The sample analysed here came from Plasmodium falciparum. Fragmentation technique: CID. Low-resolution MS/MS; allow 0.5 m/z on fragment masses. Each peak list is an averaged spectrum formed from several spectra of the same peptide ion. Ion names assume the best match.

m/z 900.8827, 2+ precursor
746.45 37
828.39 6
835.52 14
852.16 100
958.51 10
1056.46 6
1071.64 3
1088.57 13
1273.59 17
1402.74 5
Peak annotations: 746.45 -> y6 | 1088.57 -> y9 +DNI | 1273.59 -> y11 +GQ | 828.39 -> b7 | 1071.64 -> y9-NH3 | 852.16 -> precursor-H3PO4^2
Peptide: S(+79.97)TMQGQDNIQINSER
Certainty: 50%
Other contenders: ST(+79.97)MQGQDNIQINSER (35%)